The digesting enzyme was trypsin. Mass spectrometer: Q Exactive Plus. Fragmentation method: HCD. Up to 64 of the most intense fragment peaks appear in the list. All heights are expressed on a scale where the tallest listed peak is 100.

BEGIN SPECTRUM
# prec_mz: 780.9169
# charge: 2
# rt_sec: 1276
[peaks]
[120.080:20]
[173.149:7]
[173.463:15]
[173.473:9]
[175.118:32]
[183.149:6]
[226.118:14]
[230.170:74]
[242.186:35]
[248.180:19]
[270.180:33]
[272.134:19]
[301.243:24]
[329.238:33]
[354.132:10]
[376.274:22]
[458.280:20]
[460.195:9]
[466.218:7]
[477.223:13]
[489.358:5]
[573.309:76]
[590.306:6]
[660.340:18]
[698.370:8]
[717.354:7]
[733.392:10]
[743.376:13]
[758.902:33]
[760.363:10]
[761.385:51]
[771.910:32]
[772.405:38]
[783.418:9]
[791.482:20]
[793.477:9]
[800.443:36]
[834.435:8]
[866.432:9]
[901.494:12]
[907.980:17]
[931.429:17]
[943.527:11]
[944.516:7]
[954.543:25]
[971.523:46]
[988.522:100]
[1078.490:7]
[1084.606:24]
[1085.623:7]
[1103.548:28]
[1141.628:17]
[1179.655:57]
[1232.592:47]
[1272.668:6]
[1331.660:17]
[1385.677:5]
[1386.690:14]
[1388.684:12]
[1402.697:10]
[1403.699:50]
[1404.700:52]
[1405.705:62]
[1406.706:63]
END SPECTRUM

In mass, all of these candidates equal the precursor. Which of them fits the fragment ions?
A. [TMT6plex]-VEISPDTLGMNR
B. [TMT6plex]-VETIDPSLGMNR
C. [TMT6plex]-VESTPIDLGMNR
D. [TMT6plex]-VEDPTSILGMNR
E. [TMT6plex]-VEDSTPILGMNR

E, [TMT6plex]-VEDSTPILGMNR. Tally of matched b and y ions: 12 for A, 12 for B, 12 for C, 14 for D and 17 for E.

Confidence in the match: 99%
Assigned peaks:
175.118	y1
230.170	intact tag
272.134	y2-NH3
301.243	a1
329.238	b1
458.280	b2
460.195	y4-NH3
477.223	y4
573.309	b3
590.306	y5
660.340	b4
733.392	a5
743.376	b5-H2O
761.385	b5
771.910	prec-H2O 2+
772.405	prec-NH3 2+
783.418	y7-NH3
800.443	y7
901.494	y8
943.527	a7
971.523	b7
988.522	y9
1084.606	b8
1103.548	y10
1141.628	b9
1232.592	y11
1272.668	b10